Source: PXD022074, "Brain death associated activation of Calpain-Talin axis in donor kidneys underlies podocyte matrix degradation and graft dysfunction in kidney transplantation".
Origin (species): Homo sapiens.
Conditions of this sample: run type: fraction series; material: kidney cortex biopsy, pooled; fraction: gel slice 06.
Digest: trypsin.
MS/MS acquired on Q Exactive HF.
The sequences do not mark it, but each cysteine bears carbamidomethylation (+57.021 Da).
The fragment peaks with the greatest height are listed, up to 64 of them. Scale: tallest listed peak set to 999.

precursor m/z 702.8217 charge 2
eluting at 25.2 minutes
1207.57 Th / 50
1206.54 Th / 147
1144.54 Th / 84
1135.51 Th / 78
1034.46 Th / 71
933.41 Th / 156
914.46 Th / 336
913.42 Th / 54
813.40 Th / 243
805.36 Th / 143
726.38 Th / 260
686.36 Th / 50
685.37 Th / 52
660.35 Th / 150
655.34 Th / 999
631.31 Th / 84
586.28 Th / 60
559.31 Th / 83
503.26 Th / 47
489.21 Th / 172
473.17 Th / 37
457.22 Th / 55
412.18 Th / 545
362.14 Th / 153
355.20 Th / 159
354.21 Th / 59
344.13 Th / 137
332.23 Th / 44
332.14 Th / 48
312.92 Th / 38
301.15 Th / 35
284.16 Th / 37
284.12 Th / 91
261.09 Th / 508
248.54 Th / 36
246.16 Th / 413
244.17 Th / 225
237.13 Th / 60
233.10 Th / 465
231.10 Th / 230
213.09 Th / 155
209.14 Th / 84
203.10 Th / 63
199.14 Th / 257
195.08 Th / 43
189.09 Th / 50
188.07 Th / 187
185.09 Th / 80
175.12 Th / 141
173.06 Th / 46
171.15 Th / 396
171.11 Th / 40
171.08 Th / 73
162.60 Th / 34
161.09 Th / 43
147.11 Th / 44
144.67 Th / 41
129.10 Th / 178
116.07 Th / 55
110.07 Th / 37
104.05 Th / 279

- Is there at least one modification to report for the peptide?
  No, there is none to report.

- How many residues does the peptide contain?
  It contains 13 residues.

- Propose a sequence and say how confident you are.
  METETSAPGEQPK
Conf.: high

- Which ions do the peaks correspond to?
  147.11: y1 +K | 244.17: y2 +P | 655.34: y6 | 726.38: y7 +A | 813.40: y8 +S | 914.46: y9 +T | 1144.54: y11 +TE | 261.09: b2 +ME | 362.14: b3 +T | 129.10: y1-H2O | 354.21: y3-H2O | 355.20: y3-NH3 | 344.13: b3-H2O | 473.17: b4-H2O | 233.10: a2 | 161.09: internal TS-CO | 171.08: internal TS-H2O | 189.09: internal TS | 203.10: internal ET-CO | 213.09: internal ET-H2O | 231.10: internal ET | 284.12: internal PGE | 332.14: internal TET | 412.18: internal PGEQ | 104.05: immonium M

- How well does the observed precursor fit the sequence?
  The theoretical m/z is 702.8192, which gives an error of +3.5 ppm.

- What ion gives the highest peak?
  The m/z 655.34 peak is y6, meaning the last 6 residues (PGEQPK), charge 1+.